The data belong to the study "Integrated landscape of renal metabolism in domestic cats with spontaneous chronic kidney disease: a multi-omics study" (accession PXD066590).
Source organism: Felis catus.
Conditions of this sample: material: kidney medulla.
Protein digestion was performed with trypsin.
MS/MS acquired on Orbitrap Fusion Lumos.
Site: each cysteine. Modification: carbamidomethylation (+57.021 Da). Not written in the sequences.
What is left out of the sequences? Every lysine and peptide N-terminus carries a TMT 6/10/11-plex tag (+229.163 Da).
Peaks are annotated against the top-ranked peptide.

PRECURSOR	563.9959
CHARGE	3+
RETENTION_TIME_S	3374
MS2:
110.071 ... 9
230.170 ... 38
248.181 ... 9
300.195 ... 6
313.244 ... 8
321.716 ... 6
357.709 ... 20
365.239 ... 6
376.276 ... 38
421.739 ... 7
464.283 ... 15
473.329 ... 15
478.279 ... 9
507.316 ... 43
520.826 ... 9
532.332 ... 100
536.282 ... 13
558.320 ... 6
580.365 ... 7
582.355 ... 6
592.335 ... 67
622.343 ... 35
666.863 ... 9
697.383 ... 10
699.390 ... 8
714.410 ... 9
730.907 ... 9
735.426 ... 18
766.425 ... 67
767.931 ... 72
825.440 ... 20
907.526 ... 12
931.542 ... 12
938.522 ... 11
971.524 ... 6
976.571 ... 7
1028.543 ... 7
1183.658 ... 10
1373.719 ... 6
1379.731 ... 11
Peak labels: 376.28 -> y1 +K; 507.32 -> y2 +M; 622.34 -> y3 +D; 735.43 -> y4 +I; 976.57 -> y6 +QL; 300.20 -> b3(2+) +NVR; 714.41 -> b4 +D; 357.71 -> b4(2+); 421.74 -> b5(2+) +Q; 478.28 -> b6(2+) +L; 1183.66 -> b8 +ID; 592.34 -> b8(2+); 582.36 -> b3-NH3; 697.38 -> b4-NH3; 825.44 -> b5-NH3; 938.52 -> b6-NH3; 558.32 -> precursor-NH3(3+); 230.17 -> whole tag
Peptide matches: {"NVRDQLIDMK": "99%"}
Mods: only the fixed ones
Chemical formula: C67[13C]8H130N18[15N]2O21S
Explained intensity: 46%
Backbone bonds with an ion: 7 of 9
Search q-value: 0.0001
Protein: Fibrinogen alpha chain (FGA, A0ABI7Z0H7)
Position in protein: 158-167
Organism: Felis catus